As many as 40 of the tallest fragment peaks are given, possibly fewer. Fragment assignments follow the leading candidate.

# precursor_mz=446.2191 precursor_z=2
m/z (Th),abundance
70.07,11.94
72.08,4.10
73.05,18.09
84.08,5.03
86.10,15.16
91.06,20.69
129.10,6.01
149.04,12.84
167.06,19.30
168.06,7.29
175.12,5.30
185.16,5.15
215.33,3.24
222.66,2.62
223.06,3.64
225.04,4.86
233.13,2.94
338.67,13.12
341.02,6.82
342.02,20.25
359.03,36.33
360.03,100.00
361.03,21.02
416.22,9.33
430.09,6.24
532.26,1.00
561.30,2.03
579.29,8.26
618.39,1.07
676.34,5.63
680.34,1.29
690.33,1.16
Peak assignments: [(175.12, "y1"), (416.22, "y4"), (579.29, "y5"), (676.34, "y6"), (338.67, "y6++"), (70.07, "immonium P")]
Candidates:
1) GASPYGSPR	90%
Modifications: none; Calculated monoisotopic mass: 890.4246 Da; Precursor error: -1.1 ppm; Matched intensity: 14%; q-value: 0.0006; Organism: Mus musculus; Order not fixed by the main ion series: G1-S3, G6-P8

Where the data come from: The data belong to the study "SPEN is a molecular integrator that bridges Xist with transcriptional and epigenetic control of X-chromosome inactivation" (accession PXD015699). Sample: Mus musculus. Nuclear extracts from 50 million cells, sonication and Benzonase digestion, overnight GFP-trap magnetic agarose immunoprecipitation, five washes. Recorded for this sample: material: nuclear extract; extract: GFP-trap immunoprecipitate. enzyme=trypsin. MS2 spectra: HCD, acquired on Q Exactive HF-X.